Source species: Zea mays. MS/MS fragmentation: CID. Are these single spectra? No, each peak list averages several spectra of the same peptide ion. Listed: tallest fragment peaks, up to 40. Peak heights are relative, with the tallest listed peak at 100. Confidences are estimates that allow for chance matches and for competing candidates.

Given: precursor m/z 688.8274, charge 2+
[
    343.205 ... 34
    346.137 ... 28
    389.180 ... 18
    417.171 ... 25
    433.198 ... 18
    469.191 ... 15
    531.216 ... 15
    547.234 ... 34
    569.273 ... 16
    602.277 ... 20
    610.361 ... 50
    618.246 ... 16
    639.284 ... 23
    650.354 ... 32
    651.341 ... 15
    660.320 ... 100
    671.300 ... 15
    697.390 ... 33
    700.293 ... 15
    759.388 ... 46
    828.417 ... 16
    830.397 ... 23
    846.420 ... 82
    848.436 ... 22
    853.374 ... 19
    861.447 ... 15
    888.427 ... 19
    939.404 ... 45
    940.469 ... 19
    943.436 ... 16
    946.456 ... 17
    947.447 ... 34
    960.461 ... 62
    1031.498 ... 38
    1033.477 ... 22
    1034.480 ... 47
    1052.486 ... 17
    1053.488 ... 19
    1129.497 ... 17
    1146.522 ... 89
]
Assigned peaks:
| m/z | ion |
|---|---|
| 433.198 | y3 |
| 547.234 | y4 |
| 660.320 | y5 |
| 759.388 | y6 |
| 846.420 | y7 |
| 960.461 | y8 |
| 1031.498 | y9 |
| 1146.522 | y10 |
| 639.284 | y11^2+ |
| 346.137 | b3 |
| 417.171 | b4 |
| 531.216 | b5 |
| 618.246 | b6 |
| 830.397 | b8 |
| 828.417 | y7-H2O |
| 943.436 | y8-NH3 |
| 1129.497 | y10-NH3 |
| 700.293 | b7-NH3 |
| 389.180 | a4 |
Top candidate: VMDANSVLNEER, 0.99
Modified residues: none; Theoretical neutral mass: 1375.6402 Da; Share of listed intensity explained: 56%; Bond coverage: 9 of 11